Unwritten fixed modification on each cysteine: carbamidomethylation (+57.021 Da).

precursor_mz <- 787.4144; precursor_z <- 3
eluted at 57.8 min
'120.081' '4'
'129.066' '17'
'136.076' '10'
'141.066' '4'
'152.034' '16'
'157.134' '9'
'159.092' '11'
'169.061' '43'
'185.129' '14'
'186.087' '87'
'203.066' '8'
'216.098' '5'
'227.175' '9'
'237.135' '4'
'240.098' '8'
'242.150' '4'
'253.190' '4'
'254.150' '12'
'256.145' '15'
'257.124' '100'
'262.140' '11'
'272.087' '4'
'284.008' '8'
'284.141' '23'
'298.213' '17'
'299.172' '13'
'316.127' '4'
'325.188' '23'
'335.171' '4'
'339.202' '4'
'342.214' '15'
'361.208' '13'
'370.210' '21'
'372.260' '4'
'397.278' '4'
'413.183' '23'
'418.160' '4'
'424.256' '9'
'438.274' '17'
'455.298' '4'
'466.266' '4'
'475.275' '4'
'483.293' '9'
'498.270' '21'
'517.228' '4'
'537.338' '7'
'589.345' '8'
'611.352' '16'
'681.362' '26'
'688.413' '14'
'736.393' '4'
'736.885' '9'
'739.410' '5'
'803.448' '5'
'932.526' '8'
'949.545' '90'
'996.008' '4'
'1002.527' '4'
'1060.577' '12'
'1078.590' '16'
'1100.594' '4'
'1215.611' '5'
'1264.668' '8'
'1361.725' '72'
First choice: GQALLVN[Deamidated]SSQPWEPLQLHVDK, moderate; GQALLVNSSQ[Deamidated]PWEPLQLHVDK, very low
From protein: Erythropoietin (EPO, P01588) | Position in protein: 104-124
Fragment matches (top candidate): int. AL-CO at 157.134, Imm-W at 159.092, b2-NH3 at 169.061, int. AL at 185.129, b2 at 186.087, int. N[Deamidated]S at 203.066, int. SQ at 216.098, int. LL at 227.175, int. HV at 237.135, b3-NH3 at 240.098, int. LQ at 242.150, int. PW-CO at 256.145, b3 at 257.124, y2 at 262.140, int. PW at 284.141, int. ALL at 298.213, int. WE at 316.127, int. PLQ at 339.202, a4 at 342.214, y3 at 361.208, b4 at 370.210, int. PWE at 413.183, int. N[Deamidated]SSQ at 418.160, a5 at 455.298, b5-NH3 at 466.266, y8^2+ at 475.275, b5 at 483.293, y4 at 498.270, int. PLQLH at 589.345, y5 at 611.352, y11^2+ at 681.362, int. PLQLHV at 688.413, y12-H2O^2+ at 736.393, y12-NH3^2+ at 736.885, y6 at 739.410, y8-NH3 at 932.526, y8 at 949.545, y17^2+ at 996.008, y9-H2O at 1060.577, y9 at 1078.590, y10 at 1264.668, y11 at 1361.725

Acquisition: Source species: Homo sapiens. enzyme=trypsin. Fragmentation = HCD.